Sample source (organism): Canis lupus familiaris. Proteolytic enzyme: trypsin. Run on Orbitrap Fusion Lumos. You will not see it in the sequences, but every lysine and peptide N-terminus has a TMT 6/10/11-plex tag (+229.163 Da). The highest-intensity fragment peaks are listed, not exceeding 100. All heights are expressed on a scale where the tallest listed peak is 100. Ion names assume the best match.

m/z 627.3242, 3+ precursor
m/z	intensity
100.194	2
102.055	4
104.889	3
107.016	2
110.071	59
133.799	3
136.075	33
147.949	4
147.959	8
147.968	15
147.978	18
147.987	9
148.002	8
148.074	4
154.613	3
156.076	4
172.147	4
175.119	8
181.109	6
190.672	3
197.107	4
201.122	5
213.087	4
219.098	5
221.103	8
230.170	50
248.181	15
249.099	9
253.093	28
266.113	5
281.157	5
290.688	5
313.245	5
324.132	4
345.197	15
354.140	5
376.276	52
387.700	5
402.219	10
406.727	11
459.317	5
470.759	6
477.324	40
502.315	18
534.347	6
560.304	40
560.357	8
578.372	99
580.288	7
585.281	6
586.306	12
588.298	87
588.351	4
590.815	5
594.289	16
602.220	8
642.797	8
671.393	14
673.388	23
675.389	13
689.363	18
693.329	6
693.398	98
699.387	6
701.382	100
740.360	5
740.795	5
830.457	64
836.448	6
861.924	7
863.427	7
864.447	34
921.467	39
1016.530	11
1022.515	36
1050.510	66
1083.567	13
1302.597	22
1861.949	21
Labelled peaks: y(1) 376.276, y(2) 477.324, y(3) 578.372, y(4) 693.398, y(5) 830.457, y(7) 1016.530, b(1) 345.197, b(2) 402.219, b(3) 588.298, b(4) 701.382, b(5) 864.447, b(6) 921.467, b(7) 1050.510, b(8)^2 594.289, b(9) 1302.597, y(2)-H2O 459.317, y(3)-H2O 560.357, y(4)-H2O 675.389, y(5)-H2O^2 406.727, b(8)-H2O^2 585.281, b(9)-H2O^2 642.797, a(3) 560.304, a(4) 673.388, a(5) 836.448, a(7) 1022.515, int. HD 253.093, int. GEH 324.132, int. HDT 354.140, imm E 102.055, imm H 110.071, imm Y 136.075, whole tag 230.170
Call: DGWLYGEHDTTK [secure, 99%]
Mods: only the fixed ones
Theoretical neutral mass: 1878.9518 Da
Precursor error: -0.5 ppm
Matched intensity: 76%
Cleavages seen: 11 of 11
Precursor neutral mass: 1878.951 Da
Stretches of unproven order: none